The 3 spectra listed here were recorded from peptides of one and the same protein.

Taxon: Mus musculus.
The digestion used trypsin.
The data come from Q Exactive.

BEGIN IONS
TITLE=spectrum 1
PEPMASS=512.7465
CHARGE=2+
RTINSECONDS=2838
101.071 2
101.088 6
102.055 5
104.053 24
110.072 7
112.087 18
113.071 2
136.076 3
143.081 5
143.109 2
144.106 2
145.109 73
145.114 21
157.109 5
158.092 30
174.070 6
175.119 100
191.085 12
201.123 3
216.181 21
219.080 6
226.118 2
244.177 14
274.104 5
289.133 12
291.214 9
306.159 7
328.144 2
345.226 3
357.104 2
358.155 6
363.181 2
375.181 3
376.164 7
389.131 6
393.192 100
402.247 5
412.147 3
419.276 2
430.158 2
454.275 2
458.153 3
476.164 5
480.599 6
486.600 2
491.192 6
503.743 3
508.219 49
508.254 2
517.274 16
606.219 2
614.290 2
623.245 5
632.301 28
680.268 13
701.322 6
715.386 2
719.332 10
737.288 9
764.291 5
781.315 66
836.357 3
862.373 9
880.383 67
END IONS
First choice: [iTRAQ4plex]-VTGDDSMR
Certainty: 0.99
Peaks accounted for:
M immonium 104.053
R-NH3 immonium 112.087
whole tag 145.109
y1-H2O 157.109
y1-NH3 158.092
y1 175.119
int SM-CO 191.085
a1 216.181
int SM 219.080
b1 244.177
int TGD 274.104
y2-NH3 289.133
y2 306.159
b2 345.226
y3-H2O 375.181
y3-NH3 376.164
int TGDD 389.131
y3 393.192
b3 402.247
y4-NH3 491.192
p-H2O(2+) 503.743
y4 508.219
b4 517.274
y5-NH3 606.219
b5-H2O 614.290
y5 623.245
b5 632.301
y6 680.268
b6-H2O 701.322
b6 719.332
y7-NH3 764.291
y7 781.315

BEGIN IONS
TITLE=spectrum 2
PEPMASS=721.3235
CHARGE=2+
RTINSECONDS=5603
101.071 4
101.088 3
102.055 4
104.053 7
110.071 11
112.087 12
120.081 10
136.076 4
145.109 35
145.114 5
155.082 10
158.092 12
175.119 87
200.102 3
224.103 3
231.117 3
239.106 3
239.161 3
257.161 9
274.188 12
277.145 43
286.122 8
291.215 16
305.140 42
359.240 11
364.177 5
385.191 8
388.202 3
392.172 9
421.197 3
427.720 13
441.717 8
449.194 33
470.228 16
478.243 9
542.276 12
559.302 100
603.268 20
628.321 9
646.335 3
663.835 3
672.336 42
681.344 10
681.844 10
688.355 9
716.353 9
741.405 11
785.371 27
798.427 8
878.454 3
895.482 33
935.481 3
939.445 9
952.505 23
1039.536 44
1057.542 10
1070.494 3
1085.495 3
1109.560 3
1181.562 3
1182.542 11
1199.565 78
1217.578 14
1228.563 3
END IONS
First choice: [iTRAQ4plex]-C[Carbamidomethyl]SGPGLS[Phospho]PGMVR
Certainty: 0.99
Peaks accounted for:
M immonium 104.053
R-NH3 immonium 112.087
whole tag 145.109
int GP 155.082
y1-NH3 158.092
y1 175.119
int MV 231.117
y2-NH3 257.161
y2 274.188
a1 277.145
int PGM 286.122
b1 305.140
a2 364.177
int PGMV 385.191
y3-NH3 388.202
b2 392.172
a3 421.197
b3 449.194
y5-NH3 542.276
y5 559.302
b5 603.268
y6-H3PO4 628.321
p-H3PO4(2+) 672.336
a6 688.355
b6 716.353
y7-H3PO4 741.405
b7-H3PO4 785.371
y8-H3PO4 798.427
y9-H3PO4 895.482
b9-H3PO4 939.445
y10-H3PO4 952.505
y11-H3PO4 1039.536
b10-H3PO4 1070.494

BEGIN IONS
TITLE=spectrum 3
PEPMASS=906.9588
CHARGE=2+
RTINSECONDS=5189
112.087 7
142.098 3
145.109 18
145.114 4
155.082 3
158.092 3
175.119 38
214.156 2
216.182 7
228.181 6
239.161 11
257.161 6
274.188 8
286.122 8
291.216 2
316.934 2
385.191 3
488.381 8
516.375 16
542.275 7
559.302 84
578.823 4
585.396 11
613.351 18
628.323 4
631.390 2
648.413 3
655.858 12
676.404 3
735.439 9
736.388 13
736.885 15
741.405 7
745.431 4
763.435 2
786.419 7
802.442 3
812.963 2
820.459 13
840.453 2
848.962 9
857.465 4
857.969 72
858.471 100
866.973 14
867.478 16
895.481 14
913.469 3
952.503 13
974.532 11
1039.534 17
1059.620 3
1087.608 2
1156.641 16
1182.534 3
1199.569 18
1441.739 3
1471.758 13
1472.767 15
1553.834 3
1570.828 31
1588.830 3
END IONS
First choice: [iTRAQ4plex]-VK[iTRAQ4plex]C[Carbamidomethyl]SGPGLS[Phospho]PGMVR
Certainty: 0.99
Peaks accounted for:
R-NH3 immonium 112.087
whole tag 145.109
int GP 155.082
y1-NH3 158.092
y1 175.119
a1 216.182
y2-NH3 257.161
y2 274.188
int PGM 286.122
int PGMV 385.191
a2 488.381
b2 516.375
y5-NH3 542.275
y5 559.302
b9-H3PO4(2+) 578.823
y6-H3PO4 628.323
a3 648.413
b11-H3PO4(2+) 655.858
b3 676.404
a4 735.439
y13-H3PO4(2+) 736.388
y13-H3PO4(2+) M+1 736.885
y7-H3PO4 741.405
b4-H2O 745.431
b4 763.435
b5-H2O 802.442
b5 820.459
p-H3PO4(2+) 857.969
p-H3PO4(2+) M+1 858.471
y9-H3PO4 895.481
y10-H3PO4 952.503
b7 974.532
y11-H3PO4 1039.534
a8 1059.620
b8 1087.608
b9-H3PO4 1156.641
y12-H3PO4 1199.569
y13-H3PO4 1471.758
y13-H3PO4 M+1 1472.767

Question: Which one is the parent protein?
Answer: Filamin-A (Flna, Q8BTM8).